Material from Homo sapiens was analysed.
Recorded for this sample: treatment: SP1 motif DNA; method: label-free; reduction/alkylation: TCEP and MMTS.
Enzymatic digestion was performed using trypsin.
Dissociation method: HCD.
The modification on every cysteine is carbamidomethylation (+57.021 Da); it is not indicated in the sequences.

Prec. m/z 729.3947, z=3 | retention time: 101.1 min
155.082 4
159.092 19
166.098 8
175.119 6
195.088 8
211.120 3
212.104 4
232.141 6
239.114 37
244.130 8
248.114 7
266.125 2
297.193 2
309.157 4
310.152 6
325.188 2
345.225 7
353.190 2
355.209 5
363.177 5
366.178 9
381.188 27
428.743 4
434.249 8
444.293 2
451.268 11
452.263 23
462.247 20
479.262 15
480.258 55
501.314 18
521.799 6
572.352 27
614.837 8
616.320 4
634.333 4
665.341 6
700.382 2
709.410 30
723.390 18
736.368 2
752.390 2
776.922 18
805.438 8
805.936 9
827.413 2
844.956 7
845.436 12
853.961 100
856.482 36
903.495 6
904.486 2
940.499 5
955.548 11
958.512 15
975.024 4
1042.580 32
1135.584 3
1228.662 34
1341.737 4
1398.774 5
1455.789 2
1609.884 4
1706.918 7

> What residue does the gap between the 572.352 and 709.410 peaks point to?
The gap amounts to 137.058; the matching residue is histidine (H) at residue mass 137.059.

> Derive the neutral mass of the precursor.
By the relation M = (m/z − 1.00728) × 3, M is 2185.162 Da.

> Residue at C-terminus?
Arginine, i.e. R.

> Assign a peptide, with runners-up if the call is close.
* HTAAVPGPGGIWSVFHAGVIGR, 0.99

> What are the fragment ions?
155.082 int. PG, 159.092 imm(W), 175.119 y1, 211.120 a2, 212.104 int. GPG, 232.141 y2, 239.114 b2, 244.130 int. TAA, 266.125 int. HAG, 309.157 int. PGPG, 310.152 b3, 325.188 int. AVPG, 345.225 y3, 355.209 y7++, 363.177 b4-H2O, 366.178 int. PGPGG, 381.188 b4, 428.743 y8++, 444.293 y4, 452.263 a5, 462.247 b5-H2O, 479.262 int. PGPGGI, 480.258 b5, 501.314 y5, 521.799 y10++, 572.352 y6, 614.837 y11++, 616.320 b13++, 634.333 b7, 709.410 y7, 723.390 prec-H2O+++, 776.922 y15++, 805.438 y16++, 805.936 y16++ 13C, 827.413 b10-H2O, 844.956 y17-H2O++, 845.436 b10, 853.961 y17++, 856.482 y8, 903.495 y18++, 940.499 b11-H2O, 955.548 y9, 958.512 b11, 1042.580 y10, 1228.662 y11, 1341.737 y12, 1398.774 y13, 1455.789 y14, 1706.918 y17

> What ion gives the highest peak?
m/z 853.961: y17++, the last 17 residues (PGPGGIWSVFHAGVIGR), charge 2+.